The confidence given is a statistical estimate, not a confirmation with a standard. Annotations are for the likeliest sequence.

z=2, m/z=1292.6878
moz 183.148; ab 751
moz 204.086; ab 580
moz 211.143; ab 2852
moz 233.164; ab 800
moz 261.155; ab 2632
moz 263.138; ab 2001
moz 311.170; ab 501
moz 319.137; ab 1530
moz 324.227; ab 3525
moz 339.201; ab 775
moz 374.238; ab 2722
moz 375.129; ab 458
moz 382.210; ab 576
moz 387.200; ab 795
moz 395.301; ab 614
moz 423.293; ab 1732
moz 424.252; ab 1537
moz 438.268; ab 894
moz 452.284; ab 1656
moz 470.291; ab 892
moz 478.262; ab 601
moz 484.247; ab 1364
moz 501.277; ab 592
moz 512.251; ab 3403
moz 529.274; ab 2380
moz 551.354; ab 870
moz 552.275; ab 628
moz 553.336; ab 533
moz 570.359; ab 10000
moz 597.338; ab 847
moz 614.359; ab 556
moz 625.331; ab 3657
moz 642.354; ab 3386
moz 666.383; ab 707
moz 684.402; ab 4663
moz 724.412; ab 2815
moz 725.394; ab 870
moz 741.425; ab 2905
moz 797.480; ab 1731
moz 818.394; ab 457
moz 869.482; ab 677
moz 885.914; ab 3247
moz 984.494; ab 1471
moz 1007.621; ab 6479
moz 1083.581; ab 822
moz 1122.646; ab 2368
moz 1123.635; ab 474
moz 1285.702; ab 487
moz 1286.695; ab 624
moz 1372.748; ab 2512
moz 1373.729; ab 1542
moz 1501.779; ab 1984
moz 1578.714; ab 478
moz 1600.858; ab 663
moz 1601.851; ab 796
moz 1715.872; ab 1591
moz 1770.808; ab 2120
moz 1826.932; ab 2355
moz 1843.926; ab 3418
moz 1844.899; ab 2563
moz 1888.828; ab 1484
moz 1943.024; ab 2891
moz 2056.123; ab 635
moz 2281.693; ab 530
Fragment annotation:
261.155 → y2 +NK
374.238 → y3 +L
570.359 → y5 +PV
684.402 → y6 +N
797.480 → y7 +L
1007.621 → y9 +PI
1122.646 → y10 +D
1285.702 → y11 +Y
1372.748 → y12 +S
1501.779 → y13 +E
1600.858 → y14 +V
1715.872 → y15 +D
1843.926 → y16 +Q
1943.024 → y17 +V
319.137 → b3 +FGN
529.274 → b5 +PL
642.354 → b6 +L
741.425 → b7 +V
869.482 → b8 +Q
984.494 → b9 +D
1083.581 → b10 +V
553.336 → y5-17
1826.932 → y16-17
512.251 → b5-17
625.331 → b6-17
724.412 → b7-17
501.277 → a5
614.359 → a6
183.148 → internal PL-28
211.143 → internal PL
311.170 → internal NPV
324.227 → internal PLL
382.210 → internal GNPL
423.293 → internal PLLV
424.252 → internal LNPV
438.268 → internal NPLL
551.354 → internal PLLVQ
666.383 → internal PLLVQD
1286.695 → y11 M+1
1601.851 → y14 M+1
Match: FGNPLLVQDVESYDPILNPVLNK - secure, 99%
Modifications: none; Molecular formula: C119H186N28O36; Calculated mass: 2583.3585 Da; Matched intensity: 77%; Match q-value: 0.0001; Order not shown by the fragments: F1-N3, P4-L5, P15-I16, P19-V20, N22-K23

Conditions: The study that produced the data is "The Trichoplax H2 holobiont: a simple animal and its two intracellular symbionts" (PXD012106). Sample organism: Trichoplax sp. H2. The sample: material: whole animals. The proteins underwent trypsin digestion. The instrument in this experiment was Q Exactive; ions were fragmented by HCD.